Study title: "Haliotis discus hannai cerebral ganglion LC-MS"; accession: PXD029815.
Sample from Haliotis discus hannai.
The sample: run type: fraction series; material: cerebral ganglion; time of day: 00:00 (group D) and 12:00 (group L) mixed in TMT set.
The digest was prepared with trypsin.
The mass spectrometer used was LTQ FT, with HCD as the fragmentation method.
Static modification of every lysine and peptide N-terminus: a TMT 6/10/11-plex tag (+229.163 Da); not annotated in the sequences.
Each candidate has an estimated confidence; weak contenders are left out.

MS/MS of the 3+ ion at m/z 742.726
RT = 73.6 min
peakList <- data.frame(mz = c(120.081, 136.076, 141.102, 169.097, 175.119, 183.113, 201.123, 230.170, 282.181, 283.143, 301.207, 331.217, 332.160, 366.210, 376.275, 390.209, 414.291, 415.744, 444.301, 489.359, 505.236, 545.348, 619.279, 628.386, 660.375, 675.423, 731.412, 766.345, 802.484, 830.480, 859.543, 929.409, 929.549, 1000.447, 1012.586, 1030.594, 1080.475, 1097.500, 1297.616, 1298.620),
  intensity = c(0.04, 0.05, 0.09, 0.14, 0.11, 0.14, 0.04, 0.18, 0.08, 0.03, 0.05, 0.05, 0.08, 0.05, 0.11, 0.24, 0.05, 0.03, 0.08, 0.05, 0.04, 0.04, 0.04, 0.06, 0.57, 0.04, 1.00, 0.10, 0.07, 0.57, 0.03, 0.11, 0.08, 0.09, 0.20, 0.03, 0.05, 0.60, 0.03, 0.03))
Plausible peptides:
- TITDAVVTVPAYFNDSQR | secure, 99%
Modifications: only the fixed ones
Molecular formula: C96[13C]4H157N24[15N]O32
Monoisotopic mass: 2225.1531 Da
Explained intensity: 89%
Backbone bonds with an ion: 16 of 17
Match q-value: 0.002
Neutral mass: 2225.156 Da
Identified fragments: y(1) at 175.119; y(3) at 390.209; y(4) at 505.236; y(5) at 619.279; y(6) at 766.345; y(7) at 929.409; y(8) at 1000.447; y(9) at 1097.500; y(11) at 1297.616; b(1) at 331.217; b(2) at 444.301; b(3) at 545.348; b(4) at 660.375; b(5) at 731.412; b(6) at 830.480; b(7) at 929.549; b(8) at 1030.594; y(9)-NH3 at 1080.475; b(8)-H2O at 1012.586; a(6) at 802.484; int(PA-CO) at 141.102; int(PA) at 169.097; int(VT-H2O) at 183.113; int(VT) at 201.123; int(PAY) at 332.160; imm. F at 120.081; imm. Y at 136.076; whole tag at 230.170; y(11) 13C at 1298.620